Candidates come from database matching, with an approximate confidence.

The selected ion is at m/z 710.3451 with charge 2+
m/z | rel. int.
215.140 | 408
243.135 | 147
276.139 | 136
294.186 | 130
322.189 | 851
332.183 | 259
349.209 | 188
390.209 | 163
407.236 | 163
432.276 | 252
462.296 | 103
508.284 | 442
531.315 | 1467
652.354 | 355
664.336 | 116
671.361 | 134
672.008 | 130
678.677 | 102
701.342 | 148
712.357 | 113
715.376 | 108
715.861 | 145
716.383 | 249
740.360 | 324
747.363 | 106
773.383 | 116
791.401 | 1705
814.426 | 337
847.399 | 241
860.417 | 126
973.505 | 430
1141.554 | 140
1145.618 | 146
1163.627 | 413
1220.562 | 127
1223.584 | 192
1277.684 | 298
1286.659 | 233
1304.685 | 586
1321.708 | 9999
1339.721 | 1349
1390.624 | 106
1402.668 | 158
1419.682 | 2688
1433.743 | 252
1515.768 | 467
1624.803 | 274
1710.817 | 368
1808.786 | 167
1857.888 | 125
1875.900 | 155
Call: WR(+6)LS(ph)PGETPER(+6)
Confidence: confident
Error: +0.7 ppm | Intensity explained: 29% | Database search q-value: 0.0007 | Protein match: Phostensin (PPP1R18, Q6NYC8) | Protein positions: 192-202 | Organism: Homo sapiens | Neutral mass: 1418.676 Da
Annotation: 407.236 (y3) | 508.284 (y4) | 791.401 (y7) | 349.209 (b2) | 462.296 (b3) | 390.209 (y3-NH3) | 860.417 (y8-H3PO4) | 973.505 (y9-H3PO4) | 332.183 (b2-NH3) | 531.315 (b4-H3PO4) | 814.426 (b7-H3PO4) | 701.342 (precursor-H2O^2) | 1419.682 (precursor)

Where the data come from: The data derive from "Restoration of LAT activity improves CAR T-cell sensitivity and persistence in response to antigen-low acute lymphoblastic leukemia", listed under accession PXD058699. In terms of species, the sample is from Homo sapiens. Cleavage enzyme: trypsin. Acquisition instrument: Q Exactive HF-X. Charge deconvolution was applied to those fragments whose charge was readable.